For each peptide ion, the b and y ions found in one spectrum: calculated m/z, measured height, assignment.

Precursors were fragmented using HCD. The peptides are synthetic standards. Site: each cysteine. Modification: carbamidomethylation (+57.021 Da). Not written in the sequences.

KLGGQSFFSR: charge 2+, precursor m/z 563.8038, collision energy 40
175.119	233	y1
242.186	78	b2
262.151	55	y2
299.208	11	b3
409.219	67	y3
556.288	78	y4
643.320	144	y5
771.378	44	y6
828.400	111	y7
885.421	999	y8
998.505	544	y9

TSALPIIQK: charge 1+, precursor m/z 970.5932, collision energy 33
147.113	90	y1
260.124	400	b3
275.171	200	y2
373.208	160	b4
388.255	450	y3
470.261	270	b5
501.340	60	y4
583.345	200	b6
598.392	999	y5
782.513	50	y7

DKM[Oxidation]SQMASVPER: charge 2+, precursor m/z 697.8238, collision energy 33
175.119	260	y1
244.129	519	b2
304.162	30	y2
391.165	140	b3
401.214	999	y3
478.197	30	b4
500.283	140	y4
576.263	20	y10^2
587.315	400	y5
606.255	60	b5
640.310	160	y11^2
658.352	589	y6
737.296	40	b6
789.392	609	y7
808.333	30	b7
917.451	290	y8
994.433	60	b9
1004.483	929	y9
1151.518	270	y10

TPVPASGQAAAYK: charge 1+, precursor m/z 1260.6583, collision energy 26
452.250	50	y4
523.287	80	y5
651.346	40	y6
708.367	130	y7
738.378	60	b8
795.400	110	y8
809.415	160	b9
880.452	240	b10
951.489	300	b11
963.489	999	y10
1062.558	120	y11
1114.553	310	b12
1159.611	40	y12

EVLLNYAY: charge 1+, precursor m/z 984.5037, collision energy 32
182.081	30	y1
229.118	999	b2
253.118	90	y2
342.202	939	b3
416.182	50	y3
455.286	170	b4
569.329	90	b5
732.393	180	b6
803.430	20	b7

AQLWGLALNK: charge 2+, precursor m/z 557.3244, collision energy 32
147.113	30	y1
200.103	999	b2
261.156	170	y2
313.187	210	b3
374.240	120	y3
401.235	10	y7^2
445.277	150	y4
499.266	30	b4
556.288	10	b5
558.361	60	y5
615.382	450	y6
801.462	500	y7
914.546	430	y8

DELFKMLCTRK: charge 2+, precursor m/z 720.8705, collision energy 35
147.113	400	y1
245.077	999	b2
358.161	460	b3
404.262	60	y3
404.712	50	y6^2
468.760	150	y7^2
505.229	50	b4
542.294	200	y8^2
564.292	180	y4
598.836	170	y9^2
633.324	20	b5
647.818	50	b10^2
663.357	80	y10^2
677.376	370	y5
764.365	70	b6
808.417	799	y6
936.512	460	y7
1083.580	320	y8
1196.664	70	y9

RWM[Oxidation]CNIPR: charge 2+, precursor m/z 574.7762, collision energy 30
175.119	584	y1
272.172	415	y2
490.223	92	b3
499.299	77	y4
659.329	200	y5
764.297	430	b5
877.381	999	b6
974.434	123	b7
992.444	569	y7

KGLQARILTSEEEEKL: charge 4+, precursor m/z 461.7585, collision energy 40
132.102	949	y1
186.124	150	b2
260.197	999	y2
299.208	150	b3
327.706	999	b6^2
384.248	450	b7^2
389.239	400	y3
440.790	650	b8^2
491.314	250	b9^2
518.282	250	y4
534.830	200	b10^2
599.351	150	b11^2
647.325	250	y5
654.405	200	b6
767.489	150	b7
776.367	50	y6
880.573	50	b8

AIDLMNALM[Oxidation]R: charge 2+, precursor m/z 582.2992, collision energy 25
175.119	80	y1
185.128	460	b2
300.155	689	b3
322.154	110	y2
376.183	50	y6^2
413.239	250	b4
432.725	30	y7^2
435.238	160	y3
490.239	60	y8^2
506.276	180	y4
544.280	70	b5
546.781	50	y9^2
620.318	659	y5
658.323	30	b6
729.360	40	b7
751.359	729	y6
864.443	260	y7
979.470	999	y8
989.479	10	b9